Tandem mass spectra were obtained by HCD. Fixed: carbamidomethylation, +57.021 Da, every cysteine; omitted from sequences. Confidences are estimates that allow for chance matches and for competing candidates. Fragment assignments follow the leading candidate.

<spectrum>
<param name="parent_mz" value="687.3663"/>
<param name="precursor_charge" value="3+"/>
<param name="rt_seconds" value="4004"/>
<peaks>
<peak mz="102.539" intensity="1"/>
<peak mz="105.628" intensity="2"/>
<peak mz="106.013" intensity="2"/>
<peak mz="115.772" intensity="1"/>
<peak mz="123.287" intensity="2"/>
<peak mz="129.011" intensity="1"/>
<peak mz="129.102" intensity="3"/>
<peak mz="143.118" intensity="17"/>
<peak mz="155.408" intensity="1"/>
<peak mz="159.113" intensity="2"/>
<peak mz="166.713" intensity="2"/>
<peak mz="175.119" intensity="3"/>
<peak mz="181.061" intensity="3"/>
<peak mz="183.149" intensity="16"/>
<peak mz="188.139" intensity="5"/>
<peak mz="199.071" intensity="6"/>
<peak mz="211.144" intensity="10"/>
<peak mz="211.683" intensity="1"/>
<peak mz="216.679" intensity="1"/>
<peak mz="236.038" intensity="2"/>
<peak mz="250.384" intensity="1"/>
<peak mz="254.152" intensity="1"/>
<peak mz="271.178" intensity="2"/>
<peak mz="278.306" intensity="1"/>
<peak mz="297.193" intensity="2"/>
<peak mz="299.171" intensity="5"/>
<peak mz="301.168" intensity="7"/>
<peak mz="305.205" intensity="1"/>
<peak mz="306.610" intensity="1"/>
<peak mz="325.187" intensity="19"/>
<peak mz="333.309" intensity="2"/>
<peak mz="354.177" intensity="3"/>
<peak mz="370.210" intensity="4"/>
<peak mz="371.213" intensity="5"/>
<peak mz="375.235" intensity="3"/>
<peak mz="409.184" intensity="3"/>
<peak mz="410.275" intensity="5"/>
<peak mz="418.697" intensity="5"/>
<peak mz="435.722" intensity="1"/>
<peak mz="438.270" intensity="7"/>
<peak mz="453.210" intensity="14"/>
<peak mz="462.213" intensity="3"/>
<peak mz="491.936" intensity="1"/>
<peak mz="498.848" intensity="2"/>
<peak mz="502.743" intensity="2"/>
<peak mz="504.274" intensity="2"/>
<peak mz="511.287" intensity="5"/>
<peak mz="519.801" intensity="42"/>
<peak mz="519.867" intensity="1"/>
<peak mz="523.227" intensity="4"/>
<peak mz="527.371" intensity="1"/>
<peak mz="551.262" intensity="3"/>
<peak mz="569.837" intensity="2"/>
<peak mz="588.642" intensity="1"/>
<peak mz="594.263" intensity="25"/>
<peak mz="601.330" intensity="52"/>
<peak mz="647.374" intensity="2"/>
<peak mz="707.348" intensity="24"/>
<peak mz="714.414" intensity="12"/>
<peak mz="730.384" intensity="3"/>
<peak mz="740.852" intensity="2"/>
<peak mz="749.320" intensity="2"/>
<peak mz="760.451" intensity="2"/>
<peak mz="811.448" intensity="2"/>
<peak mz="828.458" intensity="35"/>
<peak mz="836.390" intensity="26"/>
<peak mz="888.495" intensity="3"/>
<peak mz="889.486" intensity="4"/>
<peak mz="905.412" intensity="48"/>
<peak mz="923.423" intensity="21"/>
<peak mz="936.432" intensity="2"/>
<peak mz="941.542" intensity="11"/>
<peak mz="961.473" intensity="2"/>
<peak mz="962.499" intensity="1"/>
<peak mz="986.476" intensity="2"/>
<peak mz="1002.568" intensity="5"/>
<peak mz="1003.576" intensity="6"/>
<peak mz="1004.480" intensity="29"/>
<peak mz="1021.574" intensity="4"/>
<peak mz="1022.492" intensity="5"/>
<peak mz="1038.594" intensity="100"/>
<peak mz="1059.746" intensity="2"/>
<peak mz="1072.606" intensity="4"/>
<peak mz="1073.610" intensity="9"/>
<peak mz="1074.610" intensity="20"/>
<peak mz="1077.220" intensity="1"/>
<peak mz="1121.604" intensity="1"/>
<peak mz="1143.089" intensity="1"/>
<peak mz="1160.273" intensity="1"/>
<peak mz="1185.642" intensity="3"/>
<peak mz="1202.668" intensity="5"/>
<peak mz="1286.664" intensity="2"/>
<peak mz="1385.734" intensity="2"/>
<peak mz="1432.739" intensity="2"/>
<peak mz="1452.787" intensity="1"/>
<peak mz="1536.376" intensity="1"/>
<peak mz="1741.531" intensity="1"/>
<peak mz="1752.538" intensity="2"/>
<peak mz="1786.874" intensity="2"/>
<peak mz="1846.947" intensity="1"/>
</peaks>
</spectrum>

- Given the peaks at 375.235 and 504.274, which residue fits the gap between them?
  With a residue mass of 129.043, glutamate (E) matches the gap of 129.039.

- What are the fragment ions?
  175.119: y1 +R, 375.235: y3 +SL, 504.274: y4 +E, 601.330: y5 +P, 301.168: y5^2, 714.414: y6 +L, 828.458: y7 +N, 941.542: y8 +L, 1038.594: y9 +P, 519.801: y9^2, 409.184: b3 +[+43.0058]-LDH, 523.227: b4 +N, 594.263: b5 +A, 707.348: b6 +L, 354.177: b6^2, 836.390: b7 +E, 418.697: b7^2, 923.423: b8 +S, 462.213: b8^2, 1022.492: b9 +V, 730.384: b13^2, 271.178: y2-NH3, 1021.574: y9-NH3, 511.287: y9-NH3^2, 905.412: b8-H2O, 453.210: b8-H2O^2, 1004.480: b9-H2O, 502.743: b9-H2O^2, 129.102: a1, 183.149: internal-PL-CO, 211.144: internal-PL, 299.171: internal-NAL, 325.187: internal-PLN, 438.270: internal-PLNL

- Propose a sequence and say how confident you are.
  {"[+43.0058]-LDHNALESVPLNLPESLR": "99%"}

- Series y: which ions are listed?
  y1, y3, y4, y5, y6, y7, y8 and y9.

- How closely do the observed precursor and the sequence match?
  Expected m/z 687.3639; deviation +3.5 ppm.

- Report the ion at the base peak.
  m/z 1038.594 is y9: the last 9 residues (PLNLPESLR), charge 1+.

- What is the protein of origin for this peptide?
  Mimecan (OGN, P20774), residues 220 to 237.